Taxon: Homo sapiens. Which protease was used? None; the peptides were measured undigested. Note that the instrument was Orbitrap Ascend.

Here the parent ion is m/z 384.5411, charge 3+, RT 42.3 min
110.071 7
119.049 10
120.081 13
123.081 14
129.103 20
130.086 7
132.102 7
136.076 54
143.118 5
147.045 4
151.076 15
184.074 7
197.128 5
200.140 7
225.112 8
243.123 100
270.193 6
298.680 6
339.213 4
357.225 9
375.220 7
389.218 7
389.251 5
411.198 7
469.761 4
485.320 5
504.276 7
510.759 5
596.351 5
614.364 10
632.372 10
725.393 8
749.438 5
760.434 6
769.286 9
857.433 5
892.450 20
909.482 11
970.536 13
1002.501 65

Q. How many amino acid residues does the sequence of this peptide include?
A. Residue count: 9.

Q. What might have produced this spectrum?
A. {"RLSKEYDQL": "99%"}

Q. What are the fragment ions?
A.
* 132.102 = y1
* 136.076 = Imm-Y
* 270.193 = b2
* 298.680 = b5-H2O 2+
* 339.213 = b3-H2O
* 357.225 = b3
* 389.218 = b6 2+
* 485.320 = b4
* 510.759 = b8 2+
* 596.351 = b5-H2O
* 614.364 = b5
* 892.450 = b7
* 1002.501 = b8-H2O

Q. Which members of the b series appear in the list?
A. b2, b3, b4, b5, b6, b7 and b8.

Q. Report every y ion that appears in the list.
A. y1.

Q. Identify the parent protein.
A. B-cell receptor-associated protein 29 (BCAP29, Q9UHQ4), residues 214 to 222.